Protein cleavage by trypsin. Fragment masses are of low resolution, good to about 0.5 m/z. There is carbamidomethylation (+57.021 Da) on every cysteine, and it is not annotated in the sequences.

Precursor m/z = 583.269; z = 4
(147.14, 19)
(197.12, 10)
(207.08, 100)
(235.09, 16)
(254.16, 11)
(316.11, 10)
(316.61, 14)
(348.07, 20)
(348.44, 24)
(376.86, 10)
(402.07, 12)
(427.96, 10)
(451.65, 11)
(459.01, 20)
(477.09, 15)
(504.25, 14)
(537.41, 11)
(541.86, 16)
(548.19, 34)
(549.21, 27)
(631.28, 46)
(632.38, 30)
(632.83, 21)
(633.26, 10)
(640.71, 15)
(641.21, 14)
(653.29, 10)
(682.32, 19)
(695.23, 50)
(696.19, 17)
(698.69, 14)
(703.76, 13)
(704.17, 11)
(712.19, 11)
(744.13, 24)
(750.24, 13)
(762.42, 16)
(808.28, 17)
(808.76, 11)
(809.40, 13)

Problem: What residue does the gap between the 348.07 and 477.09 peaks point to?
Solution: The difference is 129.02, which corresponds to glutamate (E), residue mass 129.04.

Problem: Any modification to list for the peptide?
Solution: Yes, record oxidation on M14.

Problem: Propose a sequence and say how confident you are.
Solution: SFQYHSKEQQCVIM(+15.99)AENSK
Match confidence: almost certain

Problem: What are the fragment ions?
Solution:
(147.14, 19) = y1
(197.12, 10) = ?
(207.08, 100) = a2
(235.09, 16) = b2
(254.16, 11) = ?
(316.11, 10) = ?
(316.61, 14) = ?
(348.07, 20) = y3
(348.44, 24) = ?
(376.86, 10) = ?
(402.07, 12) = ?
(427.96, 10) = ?
(451.65, 11) = ?
(459.01, 20) = ?
(477.09, 15) = y4
(504.25, 14) = b8++
(537.41, 11) = ?
(541.86, 16) = ?
(548.19, 34) = y5
(549.21, 27) = ?
(631.28, 46) = ?
(632.38, 30) = ?
(632.83, 21) = ?
(633.26, 10) = ?
(640.71, 15) = ?
(641.21, 14) = ?
(653.29, 10) = ?
(682.32, 19) = ?
(695.23, 50) = y6
(696.19, 17) = y6 isotope
(698.69, 14) = ?
(703.76, 13) = ?
(704.17, 11) = ?
(712.19, 11) = b11++
(744.13, 24) = ?
(750.24, 13) = b6
(762.42, 16) = ?
(808.28, 17) = y7
(808.76, 11) = ?
(809.40, 13) = ?

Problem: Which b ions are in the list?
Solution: b2, b6, b8 and b11.